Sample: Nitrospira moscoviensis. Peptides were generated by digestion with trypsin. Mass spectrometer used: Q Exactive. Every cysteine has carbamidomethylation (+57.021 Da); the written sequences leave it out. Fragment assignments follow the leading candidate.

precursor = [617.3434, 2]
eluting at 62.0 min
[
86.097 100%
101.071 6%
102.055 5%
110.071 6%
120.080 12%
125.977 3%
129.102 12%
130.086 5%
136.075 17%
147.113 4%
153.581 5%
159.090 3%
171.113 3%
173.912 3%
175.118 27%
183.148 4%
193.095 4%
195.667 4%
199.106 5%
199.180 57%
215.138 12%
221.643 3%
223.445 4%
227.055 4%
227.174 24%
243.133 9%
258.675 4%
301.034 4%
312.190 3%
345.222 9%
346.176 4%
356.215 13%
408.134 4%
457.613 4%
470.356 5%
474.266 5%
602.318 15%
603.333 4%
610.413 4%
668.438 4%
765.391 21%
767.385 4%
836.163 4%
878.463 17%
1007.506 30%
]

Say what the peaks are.
175.118 -> y1 +R, 345.222 -> y3 +AV, 474.266 -> y4 +E, 602.318 -> y5 +Q, 765.391 -> y6 +Y, 878.463 -> y7 +L, 1007.506 -> y8 +E, 227.174 -> b2 +LL, 356.215 -> b3 +E, 199.180 -> a2, 171.113 -> int. AV, 215.138 -> int. LE-CO, 243.133 -> int. LE, 86.097 -> Imm-L/I, 101.071 -> Imm-Q, 102.055 -> Imm-E, 136.075 -> Imm-Y

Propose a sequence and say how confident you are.
1. LLELYQEAVR: 99%